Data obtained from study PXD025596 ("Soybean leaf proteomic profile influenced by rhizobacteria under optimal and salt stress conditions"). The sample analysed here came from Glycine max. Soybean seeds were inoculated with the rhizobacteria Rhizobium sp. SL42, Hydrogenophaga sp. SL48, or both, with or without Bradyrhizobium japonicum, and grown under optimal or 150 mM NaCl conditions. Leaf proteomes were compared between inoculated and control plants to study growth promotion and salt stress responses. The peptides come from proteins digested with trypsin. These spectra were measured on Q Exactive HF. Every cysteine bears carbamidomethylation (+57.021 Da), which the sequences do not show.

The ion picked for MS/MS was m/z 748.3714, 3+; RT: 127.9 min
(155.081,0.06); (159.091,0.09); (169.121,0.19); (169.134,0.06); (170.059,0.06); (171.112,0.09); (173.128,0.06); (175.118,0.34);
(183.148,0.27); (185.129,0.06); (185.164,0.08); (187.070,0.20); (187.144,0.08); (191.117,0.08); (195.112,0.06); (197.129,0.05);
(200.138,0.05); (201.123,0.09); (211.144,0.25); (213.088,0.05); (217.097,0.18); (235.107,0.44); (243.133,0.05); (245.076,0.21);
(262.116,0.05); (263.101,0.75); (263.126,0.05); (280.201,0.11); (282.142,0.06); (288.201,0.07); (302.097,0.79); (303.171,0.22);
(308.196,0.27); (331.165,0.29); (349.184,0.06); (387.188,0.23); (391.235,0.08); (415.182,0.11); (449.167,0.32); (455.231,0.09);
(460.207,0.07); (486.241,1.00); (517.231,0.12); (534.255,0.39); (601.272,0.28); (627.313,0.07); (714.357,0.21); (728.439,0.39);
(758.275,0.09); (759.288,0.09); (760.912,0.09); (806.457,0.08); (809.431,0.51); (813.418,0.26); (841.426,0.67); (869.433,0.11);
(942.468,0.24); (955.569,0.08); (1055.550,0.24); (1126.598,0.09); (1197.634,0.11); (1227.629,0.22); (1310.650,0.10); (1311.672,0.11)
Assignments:
* 175.118 = y1 +R
* 349.184 = y3 +SS
* 486.241 = y4 +H
* 601.272 = y5 +D
* 714.357 = y6 +L
* 813.418 = y7 +V
* 942.468 = y8 +E
* 1055.550 = y9 +L
* 1126.598 = y10 +A
* 1227.629 = y11 +T
* 841.426 = y15++
* 263.101 = b2 +FD
* 449.167 = b4 +EG
* 869.433 = b8
* 809.431 = y15-CH4SO++
* 235.107 = a2
* 171.112 = internal-GL
* 183.148 = internal-LP-CO
* 185.129 = internal-AL
* 187.070 = internal-EG
* 195.112 = internal-PP
* 211.144 = internal-LP
* 243.133 = internal-LE
* 245.076 = internal-DE
* 302.097 = internal-DEG
* 308.196 = internal-LPP
* 415.182 = internal-DEGL
* 455.231 = internal-PPIM(ox)
* 627.313 = internal-PPIM(ox)TA
Leading candidate: FDEGLPPIM(ox)TALEVLDHSSR
Match confidence: secure, 99%
Also possible: none in contention
Modifications: oxidation on M9; Molecular formula: C98H155N25O33S; Calculated mass: 2242.0940 Da; Precursor mass error: -0.7 ppm; Residues the ladder does not order: F1-D2, E3-G4, P6-I8